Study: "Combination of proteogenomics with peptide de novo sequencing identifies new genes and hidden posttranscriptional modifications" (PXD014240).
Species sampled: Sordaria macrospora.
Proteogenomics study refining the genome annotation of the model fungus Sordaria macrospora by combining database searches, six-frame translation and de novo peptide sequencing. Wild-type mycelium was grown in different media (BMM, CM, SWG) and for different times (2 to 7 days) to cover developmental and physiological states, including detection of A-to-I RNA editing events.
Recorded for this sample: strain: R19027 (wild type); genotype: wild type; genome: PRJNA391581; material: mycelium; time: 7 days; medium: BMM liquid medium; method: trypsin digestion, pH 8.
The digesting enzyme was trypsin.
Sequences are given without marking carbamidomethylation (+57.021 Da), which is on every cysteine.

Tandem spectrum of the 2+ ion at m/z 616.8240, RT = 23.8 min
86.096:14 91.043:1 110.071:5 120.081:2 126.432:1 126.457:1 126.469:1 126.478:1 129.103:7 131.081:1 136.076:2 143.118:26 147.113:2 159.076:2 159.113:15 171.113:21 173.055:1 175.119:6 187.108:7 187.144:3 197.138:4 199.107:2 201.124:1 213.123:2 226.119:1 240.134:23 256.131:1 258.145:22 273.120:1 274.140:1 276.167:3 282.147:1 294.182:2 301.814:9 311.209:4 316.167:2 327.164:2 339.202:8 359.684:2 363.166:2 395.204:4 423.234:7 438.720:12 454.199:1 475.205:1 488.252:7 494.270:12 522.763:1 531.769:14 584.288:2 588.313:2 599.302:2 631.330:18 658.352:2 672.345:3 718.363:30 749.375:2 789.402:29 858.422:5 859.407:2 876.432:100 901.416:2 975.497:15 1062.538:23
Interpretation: GLSVSASHAFTR
Assignment confidence: 99%
Elemental formula: C53H85N17O17 | Precursor error: +2.0 ppm | Species: Sordaria macrospora
Peak annotations:
m/z 86.096: imm L/I
m/z 110.071: imm H
m/z 120.081: imm F
m/z 131.081: int. SA-28
m/z 143.118: a2
m/z 159.076: int. SA
m/z 159.113: int. SV-28
m/z 171.113: b2
m/z 175.119: y1
m/z 187.108: int. SV
m/z 201.124: int. LS
m/z 240.134: b3-18
m/z 256.131: int. SVS-18
m/z 258.145: b3
m/z 274.140: int. SVS
m/z 276.167: y2
m/z 339.202: b4-18
m/z 359.684: y6^2
m/z 395.204: y7^2
m/z 423.234: y3
m/z 438.720: y8^2
m/z 488.252: y9^2
m/z 494.270: y4
m/z 522.763: y10-18^2
m/z 531.769: y10^2
m/z 588.313: y11^2
m/z 631.330: y5
m/z 718.363: y6
m/z 789.402: y7
m/z 858.422: y8-18
m/z 859.407: y8-17
m/z 876.432: y8
m/z 975.497: y9
m/z 1062.538: y10